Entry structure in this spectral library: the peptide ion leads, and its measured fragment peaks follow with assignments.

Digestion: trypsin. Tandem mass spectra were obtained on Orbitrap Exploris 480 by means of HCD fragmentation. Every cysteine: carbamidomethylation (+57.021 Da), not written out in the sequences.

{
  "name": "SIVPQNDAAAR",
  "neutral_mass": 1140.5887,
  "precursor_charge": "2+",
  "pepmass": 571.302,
  "mz": [101.07, 102.05, 110.07, 115.05, 129.07, 129.10, 130.06, 130.08, 132.08, 136.08, 141.10, 147.11, 159.09, 169.10, 172.07, 173.13, 175.12, 187.14, 197.10, 197.13, 201.12, 208.07, 215.14, 225.10, 226.08, 226.12, 229.09, 240.10, 246.18, 251.10, 283.10, 290.14, 297.16, 300.19, 330.66, 355.17, 373.18, 388.23, 393.19, 394.69, 413.19, 421.71, 425.25, 437.18, 438.21, 443.19, 454.70, 456.22, 458.19, 471.24, 486.27, 496.24, 510.22, 513.25, 518.73, 533.25, 550.26, 560.25, 579.27, 597.30, 614.33, 617.30, 661.30, 662.30, 669.32, 678.32, 680.31, 684.31, 688.31, 719.33, 725.36, 726.31, 728.33, 736.83, 737.33, 742.39, 745.36, 761.37, 763.36, 766.36, 776.35, 789.35, 794.36, 806.38, 812.36, 827.35, 842.41, 863.40, 880.54, 908.40, 913.44, 926.41, 941.47, 942.49, 957.48, 994.59, 995.57, 1017.44, 1034.46, 1036.47],
  "intensity": [13, 3, 5, 3, 3, 12, 20, 4, 3, 13, 3, 9, 9, 7, 5, 34, 20, 7, 8, 6, 64, 9, 6, 54, 3, 8, 4, 3, 4, 3, 3, 11, 5, 6, 3, 9, 10, 5, 12, 5, 6, 65, 4, 28, 3, 3, 5, 3, 3, 8, 17, 3, 4, 3, 4, 5, 42, 6, 15, 3, 13, 15, 7, 10, 4, 27, 9, 5, 4, 4, 6, 6, 3, 3, 9, 7, 12, 5, 5, 3, 4, 9, 19, 8, 5, 9, 100, 3, 3, 10, 4, 6, 9, 4, 5, 3, 3, 4, 4, 5],
  "label": ["Q immonium", "", "", "", "", "", "", "", "", "", "", "", "", "", "", "a2", "y1", "", "", "", "b2", "", "", "", "", "", "", "", "", "", "", "", "", "b3", "", "", "y7^2+", "y4", "", "", "y8-NH3^2+", "y8^2+", "", "", "", "", "", "", "", "y9^2+", "", "", "", "", "", "", "", "", "", "", "", "y6", "", "", "", "", "", "", "", "", "", "", "y7-NH3", "", "", "", "y7", "", "", "", "", "", "", "", "", "", "y8", "", "", "", "", "", "y9", "", "", "", "", "", "", ""]
}
Estimated confidence: very high

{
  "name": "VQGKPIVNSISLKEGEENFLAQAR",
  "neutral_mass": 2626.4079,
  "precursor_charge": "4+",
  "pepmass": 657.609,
  "mz": [101.07, 102.06, 117.10, 120.08, 129.10, 136.08, 147.11, 159.09, 171.11, 173.13, 175.12, 183.15, 185.13, 186.12, 187.14, 199.18, 201.09, 201.12, 211.11, 211.14, 213.09, 215.14, 228.13, 229.12, 233.17, 246.16, 277.16, 284.13, 284.16, 302.17, 347.74, 348.15, 373.17, 374.22, 385.26, 397.25, 429.20, 445.25, 453.27, 462.27, 472.30, 486.26, 507.77, 514.27, 529.31, 557.33, 558.34, 576.30, 585.34, 600.83, 623.39, 642.39, 648.38, 648.86, 674.32, 683.45, 689.38, 696.35, 705.41, 713.39, 722.46, 727.45, 752.90, 753.42, 770.46, 775.38, 784.43, 789.44, 796.41, 818.43, 819.44, 827.40, 828.40, 852.96, 855.47, 887.43, 896.47, 899.49, 904.99, 905.50, 923.53, 941.49, 949.48, 953.49, 962.01, 968.55, 973.47, 1012.58, 1014.55, 1015.54, 1035.54, 1036.60, 1072.54, 1103.60, 1108.09, 1113.63, 1134.55, 1135.58, 1201.61, 1263.60],
  "intensity": [12, 11, 20, 82, 42, 17, 9, 6, 9, 55, 17, 10, 7, 14, 11, 7, 9, 42, 13, 10, 14, 12, 32, 9, 8, 6, 7, 10, 10, 17, 6, 13, 22, 17, 10, 9, 7, 100, 8, 8, 14, 7, 16, 7, 42, 8, 65, 9, 28, 27, 11, 19, 14, 18, 14, 6, 8, 11, 16, 14, 11, 24, 6, 6, 21, 6, 34, 9, 23, 8, 13, 6, 7, 7, 42, 8, 10, 48, 7, 11, 9, 7, 6, 13, 24, 11, 6, 18, 13, 10, 10, 7, 8, 6, 10, 49, 12, 6, 6, 12],
  "label": ["Q immonium", "E immonium", "", "F immonium", "", "", "", "", "", "", "y1", "", "", "", "", "", "", "", "b2-NH3", "", "", "", "b2", "", "", "y2", "", "", "", "", "", "", "", "y3", "", "", "", "y4", "b9-H2O^2+", "b9^2+", "", "", "", "", "", "", "y5", "", "", "y22^4+", "b6", "", "", "", "", "", "", "y12^2+", "y6", "", "b7", "", "y13^2+", "", "", "", "", "", "y14^2+", "b23^3+", "y7", "", "", "y15^2+", "", "", "y16^2+", "", "b17^2+", "b17^2+ iso1", "b9", "", "", "y17^2+", "b18^2+", "", "", "", "", "", "b19^2+", "b10", "", "", "y20^2+", "", "y10", "", "", "y11"]
}
Estimated confidence: very high

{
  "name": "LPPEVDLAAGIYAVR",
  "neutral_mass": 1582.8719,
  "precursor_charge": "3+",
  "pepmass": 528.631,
  "mz": [101.07, 102.06, 102.47, 104.05, 120.08, 129.07, 129.10, 130.09, 136.08, 143.12, 143.13, 147.11, 155.08, 156.80, 157.13, 159.11, 171.11, 171.15, 173.13, 175.12, 183.11, 183.15, 185.13, 187.11, 197.13, 199.18, 200.10, 201.12, 211.14, 227.18, 229.12, 229.15, 242.15, 245.13, 246.18, 274.19, 324.15, 342.20, 345.22, 359.17, 359.26, 405.22, 409.28, 418.24, 423.22, 458.24, 472.26, 473.30, 475.21, 478.23, 508.19, 508.29, 517.30, 538.25, 542.45, 547.30, 571.31, 585.34, 588.34, 589.34, 604.35, 621.37, 633.33, 651.33, 678.39, 700.36, 703.39, 717.43, 722.37, 749.43, 751.41, 764.42, 784.47, 802.48, 820.47, 830.52, 835.45, 882.35, 927.52, 928.49, 945.54, 963.51, 964.53],
  "intensity": [6, 5, 3, 4, 25, 3, 9, 8, 14, 11, 2, 12, 3, 2, 4, 3, 7, 3, 4, 11, 13, 6, 3, 3, 3, 14, 3, 41, 5, 12, 62, 8, 3, 3, 5, 4, 6, 24, 17, 12, 4, 3, 6, 3, 8, 4, 9, 12, 3, 3, 3, 60, 8, 8, 4, 5, 4, 4, 4, 6, 61, 9, 4, 19, 37, 5, 4, 63, 7, 17, 6, 18, 3, 4, 6, 99, 21, 4, 5, 5, 100, 12, 4],
  "label": ["", "E immonium", "", "", "", "", "", "", "Y immonium", "", "", "", "", "", "", "", "", "", "", "y1", "", "a2", "", "", "", "", "int. AAG", "", "b2", "", "", "", "int. AGI", "", "", "y2", "int. PPE", "", "y3", "", "", "", "", "", "int. PPEV", "", "", "", "", "", "", "y4", "", "int. PPEVD", "", "", "", "", "", "", "y5-NH3", "y5", "b6-H2O", "b6", "y6", "", "", "", "", "y7", "", "b7", "", "", "y8", "", "b8", "", "", "", "", "b10", ""]
}
Estimated confidence: very high

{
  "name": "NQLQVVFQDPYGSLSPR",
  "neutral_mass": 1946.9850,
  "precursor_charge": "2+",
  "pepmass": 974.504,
  "mz": [101.07, 120.08, 132.08, 136.07, 147.11, 155.08, 175.12, 209.06, 215.11, 225.12, 226.08, 226.11, 228.13, 233.13, 242.15, 243.11, 244.17, 261.12, 270.15, 272.17, 284.12, 311.17, 327.20, 328.20, 338.18, 339.17, 341.22, 342.18, 356.19, 359.20, 370.21, 373.22, 380.19, 398.20, 401.15, 410.24, 440.29, 450.20, 452.25, 455.26, 467.22, 472.29, 484.25, 484.33, 549.27, 552.28, 554.33, 555.33, 559.32, 565.31, 566.29, 583.32, 616.34, 638.33, 639.34, 648.33, 654.39, 662.35, 664.36, 665.36, 682.39, 740.84, 779.41, 780.43, 812.43, 829.46, 830.45, 876.46, 922.49, 957.49, 991.48, 1027.61, 1033.48, 1034.51, 1072.55, 1102.52, 1103.57, 1119.54, 1180.58, 1182.57, 1204.72, 1234.56, 1235.55, 1236.53, 1266.61, 1268.64, 1276.66, 1322.11, 1348.64, 1365.68, 1381.65, 1382.59, 1383.62, 1389.69, 1464.74, 1575.79, 1576.77, 1592.80, 1643.73, 1705.91],
  "intensity": [3, 9, 13, 4, 3, 2, 7, 4, 3, 2, 17, 3, 4, 5, 12, 90, 5, 4, 2, 18, 2, 3, 4, 4, 4, 6, 11, 3, 45, 15, 3, 9, 3, 3, 2, 3, 4, 4, 3, 3, 10, 6, 39, 3, 6, 3, 3, 5, 4, 3, 15, 40, 8, 2, 4, 3, 3, 4, 3, 8, 16, 2, 3, 3, 5, 6, 3, 97, 2, 6, 36, 2, 3, 4, 3, 4, 7, 35, 4, 3, 3, 3, 4, 4, 100, 3, 11, 2, 3, 81, 8, 9, 6, 6, 50, 7, 4, 34, 5, 12],
  "label": ["Q immonium", "F immonium", "", "Y immonium", "", "", "y1", "", "a2", "", "b2-NH3", "", "int. QV", "int. PY-CO", "int. QL", "b2", "", "int. PY", "", "y2", "", "", "int. QVV", "a3", "b3-H2O", "b3-NH3", "int. LQV", "y3-NH3", "b3", "y3", "int. QLQ", "", "", "", "", "", "int. LQVV", "", "", "y4-NH3", "b4-NH3", "y4", "b4", "", "", "", "", "a5", "y5", "b5-H2O", "b5-NH3", "b5", "y6", "", "", "", "a6", "", "", "b6-NH3", "b6", "", "y7", "", "b7-NH3", "b7", "", "y8", "", "", "y9", "", "", "", "b9", "y10-NH3", "", "y10", "", "", "", "", "", "", "y11", "", "", "", "y12-NH3", "y12", "", "", "", "b12", "y13", "y14-NH3", "", "y14", "", "y15"]
}
Estimated confidence: very high

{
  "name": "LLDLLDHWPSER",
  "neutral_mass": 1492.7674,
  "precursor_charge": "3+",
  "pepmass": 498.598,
  "mz": [101.07, 102.06, 104.05, 110.07, 120.08, 129.10, 130.07, 136.08, 143.12, 147.11, 157.13, 159.09, 169.10, 173.09, 175.12, 183.08, 183.15, 185.13, 185.16, 197.13, 199.18, 201.12, 213.09, 217.14, 226.12, 227.17, 229.12, 244.17, 253.09, 342.20, 366.18, 406.19, 416.26, 439.17, 463.71, 470.24, 482.28, 488.25, 519.27, 520.25, 554.29, 566.29, 576.79, 594.29, 625.31, 625.80, 634.30, 642.43, 674.32, 690.85, 692.41, 693.43, 751.41, 752.38, 769.34, 770.31, 770.49, 780.37, 811.38, 926.40, 1039.50],
  "intensity": [3, 6, 6, 21, 28, 8, 4, 13, 6, 4, 6, 8, 4, 3, 26, 3, 3, 5, 3, 6, 100, 28, 4, 6, 3, 25, 27, 4, 11, 19, 6, 16, 4, 4, 10, 3, 7, 73, 4, 11, 5, 10, 14, 10, 4, 5, 46, 5, 41, 21, 9, 4, 4, 9, 4, 4, 9, 10, 23, 25, 11],
  "label": ["", "E immonium", "", "H immonium", "", "", "", "", "", "", "", "W immonium", "", "", "y1", "", "", "", "", "", "a2", "int. LD-CO", "", "", "", "b2", "int. LD", "", "int. DH", "b3", "int. LDH", "y6^2+", "", "", "y7^2+", "y4-H2O", "", "y4", "", "y8^2+", "", "", "y9^2+", "", "", "", "y10^2+", "", "y5", "y11^2+", "", "", "", "", "", "", "", "", "y6", "y7", "y8"]
}
Estimated confidence: very high